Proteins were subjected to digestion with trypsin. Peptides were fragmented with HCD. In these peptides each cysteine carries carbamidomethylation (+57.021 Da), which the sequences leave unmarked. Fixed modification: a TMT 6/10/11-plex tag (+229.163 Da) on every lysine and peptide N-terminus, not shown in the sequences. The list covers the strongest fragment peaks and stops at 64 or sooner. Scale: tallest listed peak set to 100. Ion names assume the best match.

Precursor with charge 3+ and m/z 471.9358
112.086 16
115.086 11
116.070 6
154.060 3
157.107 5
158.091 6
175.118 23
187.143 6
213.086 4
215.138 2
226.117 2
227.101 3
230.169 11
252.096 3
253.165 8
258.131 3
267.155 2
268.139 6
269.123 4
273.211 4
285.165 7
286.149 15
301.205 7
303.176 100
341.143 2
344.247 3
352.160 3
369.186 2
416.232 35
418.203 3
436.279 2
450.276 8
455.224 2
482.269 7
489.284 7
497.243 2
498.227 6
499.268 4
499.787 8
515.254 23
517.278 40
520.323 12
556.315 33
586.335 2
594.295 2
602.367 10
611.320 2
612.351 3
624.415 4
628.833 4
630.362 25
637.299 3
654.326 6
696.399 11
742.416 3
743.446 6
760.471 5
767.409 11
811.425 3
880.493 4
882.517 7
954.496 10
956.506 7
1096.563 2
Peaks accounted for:
imm R-NH3: 112.086
y1-H2O: 157.107
y1-NH3: 158.091
y1: 175.118
int. TL-CO: 187.143
int. PD: 213.086
int. TL: 215.138
whole tag: 230.169
y4++: 258.131
a1: 273.211
y2-H2O: 285.165
y2-NH3: 286.149
b1: 301.205
y2: 303.176
int. PDQ: 341.143
int. RPD: 369.186
b2: 416.232
y3: 418.203
b6++: 450.276
int. LRPD: 482.269
a3: 489.284
y4-H2O: 497.243
y4-NH3: 498.227
b3-H2O: 499.268
y8++: 499.787
y4: 515.254
b3: 517.278
b8++: 556.315
a4: 602.367
b4-H2O: 612.351
b4: 630.362
y5-NH3: 654.326
b5: 743.446
y6-NH3: 767.409
y7-NH3: 880.493
b6-NH3: 882.517
y9-NH3: 1096.563
Hits:
* ADTLLRPDQR [99%]
Modified residues: only the fixed ones; Formula: C57[13C]4H105N18[15N]O19; Cleavages seen: 9 of 9; Order not fixed by the main ion series: none